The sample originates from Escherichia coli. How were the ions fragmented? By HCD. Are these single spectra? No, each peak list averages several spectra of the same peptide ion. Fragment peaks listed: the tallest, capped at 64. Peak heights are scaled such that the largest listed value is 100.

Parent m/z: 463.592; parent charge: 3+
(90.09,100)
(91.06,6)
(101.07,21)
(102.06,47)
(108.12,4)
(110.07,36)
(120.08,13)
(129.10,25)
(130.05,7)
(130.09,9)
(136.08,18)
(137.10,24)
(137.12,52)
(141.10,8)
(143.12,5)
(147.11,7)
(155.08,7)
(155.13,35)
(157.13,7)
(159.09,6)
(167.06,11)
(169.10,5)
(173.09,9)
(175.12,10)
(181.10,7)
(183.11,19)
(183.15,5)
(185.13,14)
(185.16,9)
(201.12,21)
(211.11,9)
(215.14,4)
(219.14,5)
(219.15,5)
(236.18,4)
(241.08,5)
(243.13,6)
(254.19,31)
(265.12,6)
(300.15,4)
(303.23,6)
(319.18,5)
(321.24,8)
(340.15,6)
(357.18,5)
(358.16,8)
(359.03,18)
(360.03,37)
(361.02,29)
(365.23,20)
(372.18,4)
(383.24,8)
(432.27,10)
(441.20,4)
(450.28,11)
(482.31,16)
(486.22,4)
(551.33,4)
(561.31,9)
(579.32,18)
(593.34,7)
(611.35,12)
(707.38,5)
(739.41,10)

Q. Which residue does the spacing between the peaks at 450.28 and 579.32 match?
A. Between the peaks lies a gap of 129.04, matching glutamate (E), for which the residue mass is 129.04.

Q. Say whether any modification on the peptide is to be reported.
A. Yes. The peptide carries the following: a heavy SILAC label on K1 and a heavy SILAC label on K13.

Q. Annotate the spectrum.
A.
m/z 155.13: y1 +K[+8.0142]
m/z 254.19: y2 +V
m/z 383.24: y3 +E
m/z 482.31: y4 +V
m/z 611.35: y5 +E
m/z 739.41: y7 +GA
m/z 321.24: b3 +K[+8.0142]AL
m/z 450.28: b4 +E
m/z 579.32: b5 +E
m/z 707.38: b7 +AG
m/z 137.12: y1-H2O
m/z 236.18: y2-H2O
m/z 365.23: y3-H2O
m/z 593.34: y5-H2O
m/z 303.23: b3-H2O
m/z 432.27: b4-H2O
m/z 561.31: b5-H2O
m/z 551.33: a5
m/z 300.15: int. AEV
m/z 340.15: int. EVE-H2O
m/z 357.18: int. GAEV
m/z 358.16: int. EVE
m/z 372.18: int. LEE
m/z 102.06: imm. E

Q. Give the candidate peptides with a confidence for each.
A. K[+8.0142]ALEEAGAEVEVK[+8.0142] 99%

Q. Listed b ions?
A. b3, b4, b5 and b7.

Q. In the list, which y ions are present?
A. y1, y2, y3, y4, y5 and y7.

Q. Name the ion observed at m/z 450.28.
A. The annotation at m/z 450.28 is b4, which stands for the first 4 residues (KALE), charge 1+.